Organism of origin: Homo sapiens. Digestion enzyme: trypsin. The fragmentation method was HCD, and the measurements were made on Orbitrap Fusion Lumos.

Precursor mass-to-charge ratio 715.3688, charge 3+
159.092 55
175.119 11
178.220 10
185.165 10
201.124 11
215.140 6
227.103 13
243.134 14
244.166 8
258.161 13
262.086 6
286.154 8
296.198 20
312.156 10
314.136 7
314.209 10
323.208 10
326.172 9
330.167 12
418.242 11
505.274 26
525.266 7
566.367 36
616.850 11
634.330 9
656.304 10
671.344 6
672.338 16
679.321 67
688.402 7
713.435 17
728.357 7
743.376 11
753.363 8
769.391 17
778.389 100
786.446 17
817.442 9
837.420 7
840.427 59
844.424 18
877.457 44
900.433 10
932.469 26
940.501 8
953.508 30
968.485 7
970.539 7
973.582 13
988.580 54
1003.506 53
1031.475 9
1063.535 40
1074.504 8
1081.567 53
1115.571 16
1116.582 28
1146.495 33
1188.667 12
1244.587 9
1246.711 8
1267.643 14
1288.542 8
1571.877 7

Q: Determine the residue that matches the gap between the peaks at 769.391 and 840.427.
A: Peak-to-peak difference 71.036; matches alanine (A), residue mass 71.037.

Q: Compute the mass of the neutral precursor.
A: 2143.085 Da, i.e. (m/z − 1.00728) × 3.

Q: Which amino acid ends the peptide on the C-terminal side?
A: Residue: arginine (R).

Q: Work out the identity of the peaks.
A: {"y1 +R": 175.119, "y4 +GSV": 418.242, "y5 +S": 505.274, "y6 +C[+71.0371]": 679.321, "y7 +V": 778.389, "y8 +V": 877.457, "y9 +W": 1063.535, "b5": 656.304, "b6 +L": 769.391, "b7 +A": 840.427, "b8 +L": 953.508, "b9 +Q": 1081.567, "b10 +W": 1267.643, "b10^2": 634.330, "EL-28 internal": 215.140, "EL internal": 243.134, "WV-28 internal": 258.161, "C[+71.0371]S internal": 262.086, "WV internal": 286.154, "imm. W": 159.092}

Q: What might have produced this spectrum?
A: LFHEELALQWVVC[+71.0371]SGSVR (confidence 0.90)

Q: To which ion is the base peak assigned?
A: m/z 778.389, ion y7, the last 7 residues (VCSGSVR), charge 1+.